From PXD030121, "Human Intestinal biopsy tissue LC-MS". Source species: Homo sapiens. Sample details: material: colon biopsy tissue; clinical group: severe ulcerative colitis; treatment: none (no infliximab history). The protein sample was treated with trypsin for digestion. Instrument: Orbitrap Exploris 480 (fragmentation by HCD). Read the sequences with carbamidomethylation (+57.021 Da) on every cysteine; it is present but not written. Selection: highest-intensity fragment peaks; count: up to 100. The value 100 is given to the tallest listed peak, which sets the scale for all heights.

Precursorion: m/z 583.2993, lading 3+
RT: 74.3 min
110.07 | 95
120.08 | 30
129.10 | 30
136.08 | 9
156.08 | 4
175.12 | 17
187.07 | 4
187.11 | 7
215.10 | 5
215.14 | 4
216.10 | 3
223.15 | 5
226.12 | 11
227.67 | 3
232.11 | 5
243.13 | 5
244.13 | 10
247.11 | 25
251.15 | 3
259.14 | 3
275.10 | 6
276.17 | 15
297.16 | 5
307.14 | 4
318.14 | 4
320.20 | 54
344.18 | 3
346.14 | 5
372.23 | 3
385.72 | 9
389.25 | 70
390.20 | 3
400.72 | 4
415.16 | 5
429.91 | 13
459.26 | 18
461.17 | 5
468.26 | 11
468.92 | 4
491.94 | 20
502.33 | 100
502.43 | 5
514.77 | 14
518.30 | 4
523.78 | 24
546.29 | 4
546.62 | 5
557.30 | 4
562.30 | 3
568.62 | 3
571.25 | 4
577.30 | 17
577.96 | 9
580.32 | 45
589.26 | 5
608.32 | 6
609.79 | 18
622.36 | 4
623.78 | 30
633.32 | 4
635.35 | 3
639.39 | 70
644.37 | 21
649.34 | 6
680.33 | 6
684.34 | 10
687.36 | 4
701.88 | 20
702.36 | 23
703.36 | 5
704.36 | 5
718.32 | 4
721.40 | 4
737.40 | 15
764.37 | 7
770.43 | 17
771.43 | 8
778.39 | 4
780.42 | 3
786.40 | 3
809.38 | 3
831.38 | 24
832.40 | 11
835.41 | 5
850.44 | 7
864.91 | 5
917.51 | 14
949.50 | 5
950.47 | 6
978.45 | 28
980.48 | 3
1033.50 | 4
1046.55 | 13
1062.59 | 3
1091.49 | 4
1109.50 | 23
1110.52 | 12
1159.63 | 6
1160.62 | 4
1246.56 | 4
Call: [Gln->pyro-Glu]-QYADKLEFMHILTR
Confidence in the match: very high
Precursor error: -0.1 ppm | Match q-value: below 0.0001 | Source protein: Caspase-3 (CASP3, P42574) | Taxon: Homo sapiens
What each peak is:
  110.07 imm(H)
  120.08 imm(F)
  136.08 imm(Y)
  175.12 y1
  187.07 int(AD)
  215.14 int(LT)
  223.15 int(HI-CO)
  243.13 int(LE)
  244.13 int(DK)
  247.11 a2
  251.15 int(HI)
  259.14 y2-NH3
  275.10 b2
  276.17 y2
  318.14 a3
  320.20 y5++
  346.14 b3
  372.23 y3-NH3
  385.72 y6++
  389.25 y3
  459.26 y7++
  461.17 b4
  468.26 y11+++
  491.94 y12+++
  502.33 y4
  514.77 y8-H2O++
  518.30 int(KLEF)
  523.78 y8++
  546.29 y13+++
  546.62 y13+++ 13C
  571.25 b5-H2O
  577.30 precursor-H2O+++
  580.32 y9++
  589.26 b5
  622.36 y5-NH3
  623.78 b10++
  639.39 y5
  644.37 y10++
  680.33 b11++
  684.34 b6-H2O
  701.88 y11++
  737.40 y12++
  770.43 y6
  778.39 b13-H2O++
  831.38 b7
  917.51 y7
  978.45 b8
  1046.55 y8
  1091.49 b9-H2O
  1109.50 b9
  1159.63 y9
  1246.56 b10
Another precursor seems to contribute: AHDILHLVELAAQYR (3+, m/z 583.66): y5 608.32, y6 721.40, y7 850.44, y8 949.50, y9 1062.59